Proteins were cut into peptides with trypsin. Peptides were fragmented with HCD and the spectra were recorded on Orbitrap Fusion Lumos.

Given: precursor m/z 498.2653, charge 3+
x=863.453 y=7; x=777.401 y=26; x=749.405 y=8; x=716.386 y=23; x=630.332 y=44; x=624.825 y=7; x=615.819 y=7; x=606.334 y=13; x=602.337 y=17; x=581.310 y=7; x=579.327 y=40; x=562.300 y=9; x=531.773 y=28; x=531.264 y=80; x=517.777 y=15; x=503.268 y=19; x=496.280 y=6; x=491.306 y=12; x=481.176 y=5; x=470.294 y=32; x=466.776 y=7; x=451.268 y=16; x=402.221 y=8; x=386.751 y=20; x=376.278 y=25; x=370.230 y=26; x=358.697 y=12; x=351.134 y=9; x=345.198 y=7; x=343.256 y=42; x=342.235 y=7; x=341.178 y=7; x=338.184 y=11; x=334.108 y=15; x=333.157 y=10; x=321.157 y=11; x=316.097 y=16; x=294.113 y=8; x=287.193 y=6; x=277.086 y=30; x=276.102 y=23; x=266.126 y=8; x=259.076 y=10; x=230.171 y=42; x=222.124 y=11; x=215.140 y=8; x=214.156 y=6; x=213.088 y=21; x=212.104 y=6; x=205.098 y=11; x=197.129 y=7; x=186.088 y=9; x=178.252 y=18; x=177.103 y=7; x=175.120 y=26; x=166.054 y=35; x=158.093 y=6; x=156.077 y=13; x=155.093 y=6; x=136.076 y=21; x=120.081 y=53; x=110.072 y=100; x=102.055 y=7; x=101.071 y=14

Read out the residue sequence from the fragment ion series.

The neutral mass of the precursor (m/z 498.2653, 3+) is 1491.774 Da.

y ladder (C-terminus first), start = water + proton (19.018):
y1 175.120: +156.102 = R
y2 338.184: +163.064 = Y
y3 451.268: +113.084 = L/I
y4 579.327: +128.059 = Q
y5 716.386: +137.059 = H
y6 863.453: +147.067 = F
From the final y ion to the full peptide (MH+): 629.33 = a gap of unknown composition

b series read N-terminus first; origin at a proton (1.007):
b1 345.198: +344.191 = D with the terminal +229.16
b2 402.221: +57.023 = G
b3 531.264: +129.043 = E
b4 630.332: +99.068 = V
b5 777.401: +147.069 = F

Answer: the peptide is [TMT6plex]-DGEVFHQIYR, with calculated mass 1491.767 Da. These steps cannot tell L from I.

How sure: near certain, 99%
Explained peaks:
175.120 → y1
338.184 → y2
451.268 → y3
579.327 → y4
716.386 → y5
358.697 → y5²⁺
863.453 → y6
345.198 → b1
402.221 → b2
531.264 → b3
630.332 → b4
777.401 → b5
158.093 → y1-NH3
321.157 → y2-NH3
562.300 → y4-NH3
503.268 → a3
602.337 → a4
749.405 → a5
266.126 → internal HQ
101.071 → immonium Q
102.055 → immonium E
110.072 → immonium H
120.081 → immonium F
136.076 → immonium Y
230.171 → intact tag